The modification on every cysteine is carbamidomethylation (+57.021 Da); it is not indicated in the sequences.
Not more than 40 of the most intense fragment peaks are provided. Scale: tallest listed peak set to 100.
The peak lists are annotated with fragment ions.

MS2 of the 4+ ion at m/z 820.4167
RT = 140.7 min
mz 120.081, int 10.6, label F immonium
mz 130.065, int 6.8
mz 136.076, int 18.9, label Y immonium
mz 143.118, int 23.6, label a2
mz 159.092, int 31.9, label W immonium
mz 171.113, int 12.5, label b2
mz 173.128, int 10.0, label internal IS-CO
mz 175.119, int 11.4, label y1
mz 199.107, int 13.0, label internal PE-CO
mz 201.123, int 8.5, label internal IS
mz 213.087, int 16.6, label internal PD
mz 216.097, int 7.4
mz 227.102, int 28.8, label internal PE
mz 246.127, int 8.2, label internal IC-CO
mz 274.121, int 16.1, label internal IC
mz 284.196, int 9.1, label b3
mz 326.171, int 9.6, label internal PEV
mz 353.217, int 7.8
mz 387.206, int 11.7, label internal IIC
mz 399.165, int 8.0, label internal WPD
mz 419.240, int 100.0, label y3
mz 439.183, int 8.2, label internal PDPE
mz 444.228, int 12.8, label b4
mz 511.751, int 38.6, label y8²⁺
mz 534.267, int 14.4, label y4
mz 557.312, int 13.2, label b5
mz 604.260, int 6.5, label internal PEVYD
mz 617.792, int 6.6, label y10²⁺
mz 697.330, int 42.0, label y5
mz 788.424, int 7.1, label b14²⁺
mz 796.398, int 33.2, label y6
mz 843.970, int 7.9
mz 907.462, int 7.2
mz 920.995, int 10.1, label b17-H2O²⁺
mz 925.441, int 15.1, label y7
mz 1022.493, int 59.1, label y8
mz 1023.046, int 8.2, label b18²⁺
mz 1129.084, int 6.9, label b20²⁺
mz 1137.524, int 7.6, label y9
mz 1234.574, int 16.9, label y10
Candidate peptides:
1) GIICLISIFGIHHNPSVWPDPEVYDPFR: firm
Modifications: only the fixed ones; Molecular formula: C154H224N38O40S; Monoisotopic mass: 3277.6383 Da; Precursor error: -0.2 ppm; Matched intensity: 95%; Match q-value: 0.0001; Protein: Leukotriene-B4 omega-hydroxylase 3 (Cyp4f14, Q9EP75); Location: 417-444; Order not shown by the fragments: G1-I2, I6-N14, P15-W18, P26-F27

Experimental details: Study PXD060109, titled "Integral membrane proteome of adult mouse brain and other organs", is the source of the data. In terms of species, the sample is from Mus musculus. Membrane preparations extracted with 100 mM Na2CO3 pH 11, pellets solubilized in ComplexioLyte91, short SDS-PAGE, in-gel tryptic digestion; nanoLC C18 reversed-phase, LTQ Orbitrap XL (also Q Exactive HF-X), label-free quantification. Sample conditions: genotype: wild type; material: intestine; extract: integral membrane fraction (carbonate-extracted); time: adult. For digestion, trypsin was used.